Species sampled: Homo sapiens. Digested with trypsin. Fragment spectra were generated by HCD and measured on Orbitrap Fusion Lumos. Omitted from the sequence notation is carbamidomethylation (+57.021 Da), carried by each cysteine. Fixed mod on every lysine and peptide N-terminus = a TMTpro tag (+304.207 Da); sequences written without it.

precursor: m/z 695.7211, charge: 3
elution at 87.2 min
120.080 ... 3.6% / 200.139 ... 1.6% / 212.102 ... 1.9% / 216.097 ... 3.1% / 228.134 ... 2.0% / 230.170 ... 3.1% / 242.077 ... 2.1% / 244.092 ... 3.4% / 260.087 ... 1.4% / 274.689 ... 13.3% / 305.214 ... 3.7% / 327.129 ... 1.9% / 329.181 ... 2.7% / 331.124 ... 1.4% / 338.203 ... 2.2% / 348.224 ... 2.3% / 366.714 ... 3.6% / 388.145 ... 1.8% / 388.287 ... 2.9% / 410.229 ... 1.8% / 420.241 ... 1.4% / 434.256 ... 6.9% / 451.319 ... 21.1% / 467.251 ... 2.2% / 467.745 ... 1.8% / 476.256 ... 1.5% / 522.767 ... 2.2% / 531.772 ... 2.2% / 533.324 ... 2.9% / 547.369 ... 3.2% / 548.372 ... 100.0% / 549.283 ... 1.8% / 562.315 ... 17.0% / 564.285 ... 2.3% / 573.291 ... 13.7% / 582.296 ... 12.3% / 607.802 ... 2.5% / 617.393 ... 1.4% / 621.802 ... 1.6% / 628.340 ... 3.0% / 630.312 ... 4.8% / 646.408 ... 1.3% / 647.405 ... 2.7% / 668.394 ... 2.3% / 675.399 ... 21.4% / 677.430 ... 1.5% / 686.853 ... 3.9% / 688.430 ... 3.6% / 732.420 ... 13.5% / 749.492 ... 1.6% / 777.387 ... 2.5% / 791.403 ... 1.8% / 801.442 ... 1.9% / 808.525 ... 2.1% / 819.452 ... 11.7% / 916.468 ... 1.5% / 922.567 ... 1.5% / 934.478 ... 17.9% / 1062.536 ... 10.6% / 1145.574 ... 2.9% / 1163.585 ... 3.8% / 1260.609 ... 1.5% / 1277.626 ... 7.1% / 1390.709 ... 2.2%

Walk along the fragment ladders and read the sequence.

The precursor sits at m/z 695.7211 with charge 3+, so the neutral mass is 2084.141 Da.

y ladder, starting at 19.018 for water plus a proton, read from the C-terminus:
y1 451.319: +432.301 = K(+304.21)
y2 548.372: +97.053 = P
y4 808.525: +260.153 = a gap, perhaps F + L/I
y5 922.567: +114.042 = N
The gap from the last y ion to the whole peptide (MH+) is 1162.58, which corresponds to residues left unassigned

b series | from N-terminus | start H+ (1.007):
b1 434.256: +433.249 = E with the terminal +304.21
b2 562.315: +128.059 = Q
b3 675.399: +113.084 = L/I
b4 732.420: +57.021 = G
b5 819.452: +87.032 = S
b6 934.478: +115.026 = D
b7 1062.536: +128.058 = Q
b8 1163.585: +101.049 = T
b9 1277.626: +114.041 = N
b10 1390.709: +113.083 = L/I
Subtract the last b ion from the whole peptide (MH+, less water): 676.43 = residues left unassigned

b 1390.709 plus y 548.372 differs from the neutral mass plus two protons by 147.08 = F

The match is the peptide EQLGSDQTNLFPK. Its calculated mass is 2084.140 Da. The steps do not tell L from I, so the letters chosen there are not shown by the ladders.

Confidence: near certain, 99%
Peak annotations: 120.080 = imm. F, 200.139 = int NL-28, 216.097 = int TN, 228.134 = int NL, 242.077 = int GSD-18, 244.092 = int DQ, 260.087 = int GSD, 274.689 = y2(2+), 305.214 = intact tag, 329.181 = int TNL, 331.124 = int SDQ, 348.224 = y3(2+), 388.145 = int GSDQ, 434.256 = b1, 451.319 = y1, 548.372 = y2, 562.315 = b2, 647.405 = a3, 675.399 = b3, 677.430 = y3-18, 732.420 = b4, 801.442 = b5-18, 808.525 = y4, 819.452 = b5, 916.468 = b6-18, 922.567 = y5, 934.478 = b6, 1062.536 = b7, 1145.574 = b8-18, 1163.585 = b8, 1260.609 = b9-17, 1277.626 = b9, 1390.709 = b10